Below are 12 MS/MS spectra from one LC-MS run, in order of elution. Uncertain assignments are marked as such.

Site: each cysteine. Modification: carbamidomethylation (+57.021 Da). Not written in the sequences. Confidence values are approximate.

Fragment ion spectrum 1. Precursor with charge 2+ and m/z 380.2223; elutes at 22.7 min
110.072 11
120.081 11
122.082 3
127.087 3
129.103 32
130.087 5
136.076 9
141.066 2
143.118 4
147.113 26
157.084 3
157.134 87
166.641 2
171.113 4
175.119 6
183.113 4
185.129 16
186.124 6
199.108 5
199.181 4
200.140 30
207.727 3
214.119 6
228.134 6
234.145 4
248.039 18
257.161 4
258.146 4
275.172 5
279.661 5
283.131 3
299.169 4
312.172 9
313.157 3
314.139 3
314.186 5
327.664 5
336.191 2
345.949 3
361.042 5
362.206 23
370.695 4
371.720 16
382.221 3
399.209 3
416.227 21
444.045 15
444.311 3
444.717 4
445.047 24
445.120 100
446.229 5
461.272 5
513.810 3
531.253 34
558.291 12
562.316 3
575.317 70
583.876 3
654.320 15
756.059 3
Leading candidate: AINSVQK
Chance of being right: 0.75
Close rivals: IASNVQK (confidence 0.15)
Precursor neutral mass: 758.430 Da
Peak assignments (first sequence):
- y1-18, 129.10
- y1-17, 130.09
- y1, 147.11
- a2, 157.13
- b2, 185.13
- y2-18, 257.16
- y2-17, 258.15
- y2, 275.17
- b3, 299.17
- y6-17^2, 336.19
- y4, 461.27
- y5-17, 558.29
- y5, 575.32

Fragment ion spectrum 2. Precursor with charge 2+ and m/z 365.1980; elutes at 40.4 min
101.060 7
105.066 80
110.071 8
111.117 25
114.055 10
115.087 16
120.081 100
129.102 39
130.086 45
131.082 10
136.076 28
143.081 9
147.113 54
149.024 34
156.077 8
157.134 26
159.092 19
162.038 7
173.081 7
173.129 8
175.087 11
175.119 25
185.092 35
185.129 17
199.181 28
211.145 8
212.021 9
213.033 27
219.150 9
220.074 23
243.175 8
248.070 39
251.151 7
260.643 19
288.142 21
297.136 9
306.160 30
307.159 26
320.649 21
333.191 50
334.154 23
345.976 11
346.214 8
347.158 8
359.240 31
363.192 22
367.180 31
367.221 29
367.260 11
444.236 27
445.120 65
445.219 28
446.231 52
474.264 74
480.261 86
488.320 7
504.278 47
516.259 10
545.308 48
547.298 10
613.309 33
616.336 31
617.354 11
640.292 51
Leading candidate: [Acetyl]-AAADIAR
Chance of being right: 0.90
Close rivals: nothing close
Mods: acetylation on the N-terminus; Chemical formula: C30H52N10O11; Bond coverage: 5 of 6; Precursor neutral mass: 728.381 Da
Peak assignments:
- b1, 114.06
- y1, 175.12
- b2, 185.09
- y3, 359.24
- y4, 474.26
- y5, 545.31
- y6, 616.34

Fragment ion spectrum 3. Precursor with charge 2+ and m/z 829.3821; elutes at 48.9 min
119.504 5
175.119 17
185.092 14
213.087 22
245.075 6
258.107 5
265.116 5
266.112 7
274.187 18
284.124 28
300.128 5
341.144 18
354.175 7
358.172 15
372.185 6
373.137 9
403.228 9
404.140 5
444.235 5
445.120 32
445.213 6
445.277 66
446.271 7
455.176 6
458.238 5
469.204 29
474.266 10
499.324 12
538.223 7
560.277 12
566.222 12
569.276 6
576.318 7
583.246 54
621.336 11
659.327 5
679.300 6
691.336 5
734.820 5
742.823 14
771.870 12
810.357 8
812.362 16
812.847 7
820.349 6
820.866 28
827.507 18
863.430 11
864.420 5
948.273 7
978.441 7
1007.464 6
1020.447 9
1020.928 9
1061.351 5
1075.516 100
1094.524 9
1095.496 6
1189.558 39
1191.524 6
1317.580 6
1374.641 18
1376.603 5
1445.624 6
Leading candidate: DPAGQNPDNQFAEVR
Chance of being right: 0.99
Close rivals: nothing close
Mods: none; Chemical formula: C69H104N22O26; Bond coverage: 12 of 14; Precursor neutral mass: 1656.750 Da
Peak assignments:
- y1, 175.12
- a2, 185.09
- b2, 213.09
- b3-18, 266.11
- y2, 274.19
- b3, 284.12
- int. GQN, 300.13
- b4, 341.14
- int. PAGQ, 354.18
- y3, 403.23
- b5, 469.20
- y4, 474.27
- b6-17, 566.22
- b6, 583.25
- y5, 621.34
- y14^2, 771.87
- parent-17^2, 820.87
- y7, 863.43
- y9, 1075.52
- y10, 1189.56
- y12, 1374.64

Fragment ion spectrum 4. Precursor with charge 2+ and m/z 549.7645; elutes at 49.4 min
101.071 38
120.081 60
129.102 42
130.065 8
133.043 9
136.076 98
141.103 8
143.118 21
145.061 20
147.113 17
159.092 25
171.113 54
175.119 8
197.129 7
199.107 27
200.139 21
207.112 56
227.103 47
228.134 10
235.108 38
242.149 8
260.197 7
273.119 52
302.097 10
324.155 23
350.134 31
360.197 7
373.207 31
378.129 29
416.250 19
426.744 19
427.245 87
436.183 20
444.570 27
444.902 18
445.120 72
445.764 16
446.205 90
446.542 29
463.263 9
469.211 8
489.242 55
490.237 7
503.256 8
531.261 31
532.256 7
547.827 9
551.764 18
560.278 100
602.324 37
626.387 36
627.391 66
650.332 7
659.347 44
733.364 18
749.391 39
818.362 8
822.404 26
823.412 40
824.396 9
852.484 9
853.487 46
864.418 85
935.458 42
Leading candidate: YADFIEANR
Chance of being right: 0.99
Close rivals: nothing close
Mods: none; Chemical formula: C49H71N13O16; Bond coverage: 7 of 8; Precursor neutral mass: 1097.514 Da
Peak assignments:
- immonium F, 120.08
- immonium Y, 136.08
- y1, 175.12
- a2, 207.11
- b2, 235.11
- b3, 350.13
- y3, 360.20
- y4, 489.24
- y5, 602.32
- y6, 749.39
- y7, 864.42
- y8, 935.46

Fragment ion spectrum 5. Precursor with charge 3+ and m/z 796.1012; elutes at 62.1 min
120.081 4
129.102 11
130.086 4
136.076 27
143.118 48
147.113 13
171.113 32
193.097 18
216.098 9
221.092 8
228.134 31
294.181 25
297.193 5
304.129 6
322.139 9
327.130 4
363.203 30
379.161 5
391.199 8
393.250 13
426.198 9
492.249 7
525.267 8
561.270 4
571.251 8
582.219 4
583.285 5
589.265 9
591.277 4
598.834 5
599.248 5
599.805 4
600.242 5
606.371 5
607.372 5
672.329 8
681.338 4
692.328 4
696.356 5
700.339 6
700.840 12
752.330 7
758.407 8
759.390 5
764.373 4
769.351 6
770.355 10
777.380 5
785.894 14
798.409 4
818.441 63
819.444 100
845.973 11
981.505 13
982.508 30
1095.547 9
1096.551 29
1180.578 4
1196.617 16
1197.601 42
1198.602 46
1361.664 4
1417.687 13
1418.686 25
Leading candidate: IPENEIPTPAKPVTDLTSAPAPK
Chance of being right: 0.60
Close rivals: nothing close
Precursor neutral mass: 2385.282 Da
Peak assignments:
- y1-18, 129.10
- y1-17, 130.09
- y1, 147.11
- y3-18, 297.19
- y10-17^2, 492.25
- y12^2, 598.83
- b6, 696.36
- y22^3, 758.41
- y17^2, 845.97
- y10-18, 982.51

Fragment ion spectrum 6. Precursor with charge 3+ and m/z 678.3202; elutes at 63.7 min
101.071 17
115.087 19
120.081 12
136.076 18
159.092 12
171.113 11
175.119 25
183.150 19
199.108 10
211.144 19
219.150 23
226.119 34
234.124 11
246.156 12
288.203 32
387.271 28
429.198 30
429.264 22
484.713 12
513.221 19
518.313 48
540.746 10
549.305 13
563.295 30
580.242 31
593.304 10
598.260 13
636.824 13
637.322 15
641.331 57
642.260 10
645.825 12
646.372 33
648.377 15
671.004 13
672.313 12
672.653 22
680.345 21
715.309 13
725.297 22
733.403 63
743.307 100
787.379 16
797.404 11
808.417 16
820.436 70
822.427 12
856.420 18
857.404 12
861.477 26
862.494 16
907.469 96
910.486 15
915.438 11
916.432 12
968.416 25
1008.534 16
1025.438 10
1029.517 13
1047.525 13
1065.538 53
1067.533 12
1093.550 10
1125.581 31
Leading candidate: TPSFM[Oxidation]YPQGTSSSQMVLR
Chance of being right: 0.99
Close rivals: nothing close
Mods: oxidation on M5; Chemical formula: C87H137N23O29S2; Bond coverage: 13 of 17; Precursor neutral mass: 2031.939 Da
Peak assignments:
- immonium Q, 101.07
- immonium F, 120.08
- immonium Y, 136.08
- a2, 171.11
- y1, 175.12
- b2, 199.11
- int. PQ, 226.12
- y2, 288.20
- y3, 387.27
- y4, 518.31
- b5, 580.24
- y12-18^2, 636.82
- y12-18^2 isotope, 637.32
- int. PSFM[Oxidation]Y, 642.26
- y12^2, 645.83
- y5, 646.37
- parent-18^3, 672.31
- parent-18^3 isotope, 672.65
- a6, 715.31
- b6-18, 725.30
- y6, 733.40
- b6, 743.31
- y7, 820.44
- y8, 907.47
- b8, 968.42
- b9, 1025.44
- y10-18, 1047.53
- y10, 1065.54
Looks chimeric with: IPLSQEEIPLQGHAFEAR [z=3] - b2 211.14, y2 246.16, y5 593.30, b7 797.40, b8 910.49, y8 915.44, y10 1125.58

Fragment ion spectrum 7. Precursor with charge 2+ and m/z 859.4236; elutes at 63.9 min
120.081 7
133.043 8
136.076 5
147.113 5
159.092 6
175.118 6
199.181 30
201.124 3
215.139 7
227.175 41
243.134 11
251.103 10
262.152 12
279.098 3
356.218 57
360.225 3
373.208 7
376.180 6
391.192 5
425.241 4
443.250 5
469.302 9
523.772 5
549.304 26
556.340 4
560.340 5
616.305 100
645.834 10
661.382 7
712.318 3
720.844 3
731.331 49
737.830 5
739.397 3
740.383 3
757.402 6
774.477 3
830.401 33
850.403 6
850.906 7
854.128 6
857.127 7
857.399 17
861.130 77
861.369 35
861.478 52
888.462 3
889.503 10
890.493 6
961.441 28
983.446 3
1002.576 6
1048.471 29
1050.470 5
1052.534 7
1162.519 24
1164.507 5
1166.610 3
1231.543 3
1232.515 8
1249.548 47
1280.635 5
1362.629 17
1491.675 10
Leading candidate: LLELSNSMVDPQESR
Chance of being right: 0.99
Close rivals: nothing close
Mods: none; Chemical formula: C71H120N20O27S; Bond coverage: 12 of 14; Precursor neutral mass: 1716.833 Da
Peak assignments:
- y1, 175.12
- a2, 199.18
- int. LS, 201.12
- int. LE-28, 215.14
- b2, 227.18
- int. LE, 243.13
- y2, 262.15
- b3, 356.22
- y3, 391.19
- int. LELS, 443.25
- b4, 469.30
- b5, 556.34
- y5, 616.31
- y6, 731.33
- y13-17^2, 737.83
- b7-18, 739.40
- b7-17, 740.38
- b7, 757.40
- y7, 830.40
- parent-17^2, 850.91
- y8, 961.44
- y9, 1048.47
- y10, 1162.52
- y11-18, 1231.54
- y11-17, 1232.52
- y11, 1249.55
- y12, 1362.63
- y13, 1491.68

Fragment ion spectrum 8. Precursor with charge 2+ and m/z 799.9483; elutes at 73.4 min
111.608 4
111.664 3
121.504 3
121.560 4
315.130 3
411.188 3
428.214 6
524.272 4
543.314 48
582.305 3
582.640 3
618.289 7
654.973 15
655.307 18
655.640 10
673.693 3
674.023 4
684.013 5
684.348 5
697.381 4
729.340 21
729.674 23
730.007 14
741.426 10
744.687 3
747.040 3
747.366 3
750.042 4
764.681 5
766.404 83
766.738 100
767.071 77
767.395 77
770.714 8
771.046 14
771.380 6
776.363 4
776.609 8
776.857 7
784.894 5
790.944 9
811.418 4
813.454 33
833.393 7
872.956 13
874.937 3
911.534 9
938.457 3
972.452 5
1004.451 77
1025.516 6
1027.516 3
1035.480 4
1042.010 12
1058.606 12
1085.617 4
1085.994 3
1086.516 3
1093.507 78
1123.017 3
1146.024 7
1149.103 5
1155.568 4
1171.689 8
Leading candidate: QEGIIFIGPPSTAIR
Chance of being right: 0.90
Close rivals: nothing close
Mods: none; Chemical formula: C73H119N19O21; Bond coverage: 5 of 14; Precursor neutral mass: 1597.882 Da
Peak assignments:
- b3, 315.13
- b4-17, 411.19
- b4, 428.21
- b5-17, 524.27
- y7, 741.43
- parent-18^2, 790.94
- y9, 911.53
- y10, 1058.61
- y11, 1171.69

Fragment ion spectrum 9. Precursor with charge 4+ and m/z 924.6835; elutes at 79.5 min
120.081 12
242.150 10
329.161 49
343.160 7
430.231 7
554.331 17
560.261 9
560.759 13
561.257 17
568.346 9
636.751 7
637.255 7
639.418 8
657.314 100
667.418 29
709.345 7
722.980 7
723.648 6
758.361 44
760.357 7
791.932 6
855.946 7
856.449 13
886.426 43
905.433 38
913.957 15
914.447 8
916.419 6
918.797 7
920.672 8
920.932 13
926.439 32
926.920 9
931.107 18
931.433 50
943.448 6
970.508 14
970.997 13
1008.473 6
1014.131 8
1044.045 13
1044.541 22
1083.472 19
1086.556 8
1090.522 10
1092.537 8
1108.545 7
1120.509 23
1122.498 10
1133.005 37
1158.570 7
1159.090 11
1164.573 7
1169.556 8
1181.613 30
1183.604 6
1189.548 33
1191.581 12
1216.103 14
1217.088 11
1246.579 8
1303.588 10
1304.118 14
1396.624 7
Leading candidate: MSFASNLNHYGM[Oxidation]THVASVSDVLLDNAFTPPCQR
Chance of being right: 0.60
Close rivals: M[Oxidation]SFASNLNHYGMTHVASVSDVLLDNAFTPPCQR (confidence 0.25)
Precursor neutral mass: 3694.705 Da
Peak assignments (first sequence):
- immonium F, 120.08
- y5^2, 329.16
- int. LDN, 343.16
- y4, 560.26
- y5, 657.31
- y6, 758.36
- y7, 905.43
- b26^3, 931.11
- b20^2, 1083.47
- b21^2, 1133.01
- b22^2, 1189.55

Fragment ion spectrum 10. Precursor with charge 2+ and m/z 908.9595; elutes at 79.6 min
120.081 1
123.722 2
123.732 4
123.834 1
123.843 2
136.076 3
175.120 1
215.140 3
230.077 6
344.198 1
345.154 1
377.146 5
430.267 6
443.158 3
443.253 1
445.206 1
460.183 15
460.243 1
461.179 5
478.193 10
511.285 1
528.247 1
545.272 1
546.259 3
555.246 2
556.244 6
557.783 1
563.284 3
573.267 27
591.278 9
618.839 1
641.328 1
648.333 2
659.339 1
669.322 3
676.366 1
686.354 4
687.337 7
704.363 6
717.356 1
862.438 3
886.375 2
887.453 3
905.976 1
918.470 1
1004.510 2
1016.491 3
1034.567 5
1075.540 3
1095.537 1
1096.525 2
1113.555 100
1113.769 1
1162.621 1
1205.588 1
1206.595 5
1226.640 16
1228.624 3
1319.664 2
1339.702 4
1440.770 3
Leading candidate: DNFTLIPEGINGIEER
Chance of being right: 0.99
Close rivals: nothing close
Mods: none; Chemical formula: C79H125N21O28; Bond coverage: 9 of 15; Precursor neutral mass: 1815.904 Da
Peak assignments:
- immonium F, 120.08
- y1, 175.12
- int. TL, 215.14
- b2, 230.08
- b3, 377.15
- b4-18, 460.18
- b4, 478.19
- a5, 563.28
- b5-18, 573.27
- b5, 591.28
- a6, 676.37
- b6-18, 686.35
- b6-17, 687.34
- b6, 704.36
- y6, 717.36
- y8, 887.45
- y9, 1016.49
- y10-18, 1095.54
- y10-17, 1096.53
- y10, 1113.56
- y11, 1226.64
- y13, 1440.77

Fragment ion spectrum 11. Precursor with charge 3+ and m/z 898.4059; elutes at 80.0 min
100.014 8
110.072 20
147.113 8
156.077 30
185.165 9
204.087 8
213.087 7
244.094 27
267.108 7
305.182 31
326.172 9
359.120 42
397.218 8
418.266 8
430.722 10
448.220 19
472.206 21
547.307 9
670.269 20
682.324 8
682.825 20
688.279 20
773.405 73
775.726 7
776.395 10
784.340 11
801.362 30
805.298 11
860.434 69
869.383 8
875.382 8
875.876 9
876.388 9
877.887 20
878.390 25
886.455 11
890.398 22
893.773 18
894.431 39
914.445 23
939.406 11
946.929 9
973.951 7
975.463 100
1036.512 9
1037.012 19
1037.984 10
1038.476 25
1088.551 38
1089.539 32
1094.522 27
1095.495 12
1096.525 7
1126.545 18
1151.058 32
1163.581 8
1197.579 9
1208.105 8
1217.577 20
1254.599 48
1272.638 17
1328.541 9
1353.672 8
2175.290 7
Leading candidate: NEDLSELLNGM[Oxidation]DEELDSPEELGTK
Chance of being right: 0.99
Close rivals: nothing close
Mods: oxidation on M11; Chemical formula: C110H177N27O49S; Bond coverage: 15 of 23; Precursor neutral mass: 2692.196 Da
Peak assignments:
- y1, 147.11
- b2, 244.09
- y3, 305.18
- b3, 359.12
- y4, 418.27
- y8^2, 430.72
- b4, 472.21
- y5, 547.31
- b6-18, 670.27
- b6, 688.28
- y7, 773.41
- b7-17, 784.34
- b7, 801.36
- y8, 860.43
- a8, 886.46
- b8, 914.45
- y17^2, 946.93
- y9, 975.46
- y10, 1088.55
- y11, 1217.58

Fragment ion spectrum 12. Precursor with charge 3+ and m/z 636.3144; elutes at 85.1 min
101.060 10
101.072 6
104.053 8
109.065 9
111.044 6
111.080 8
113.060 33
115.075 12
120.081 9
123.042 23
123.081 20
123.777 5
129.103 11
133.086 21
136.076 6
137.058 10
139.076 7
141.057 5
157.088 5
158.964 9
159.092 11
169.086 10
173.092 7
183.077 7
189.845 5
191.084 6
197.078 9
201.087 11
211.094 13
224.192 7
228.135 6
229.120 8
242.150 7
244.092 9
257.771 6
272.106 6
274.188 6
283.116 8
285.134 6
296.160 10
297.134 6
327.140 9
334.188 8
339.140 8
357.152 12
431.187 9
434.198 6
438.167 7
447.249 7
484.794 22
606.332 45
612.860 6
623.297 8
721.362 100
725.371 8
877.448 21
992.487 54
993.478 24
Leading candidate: EALSSWLQDGVDGFQVR
Chance of being right: 0.90
Close rivals: nothing close
Mods: none; Chemical formula: C84H127N23O28; Bond coverage: 6 of 16; Precursor neutral mass: 1905.921 Da
Peak assignments:
- immonium Q, 101.07
- immonium F, 120.08
- immonium W, 159.09
- a2, 173.09
- b2-18, 183.08
- b2, 201.09
- y2, 274.19
- b3-18, 296.16
- y5, 606.33
- y6, 721.36
- y8, 877.45
- y9, 992.49

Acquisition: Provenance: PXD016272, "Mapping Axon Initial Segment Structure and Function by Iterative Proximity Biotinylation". The sample was taken from Rattus norvegicus. Sample details: strain: Sprague-Dawley; material: primary hippocampal neurons; extract: streptavidin pull-down of biotinylated proteins. Proteins were digested with trypsin. Fragmentation: HCD.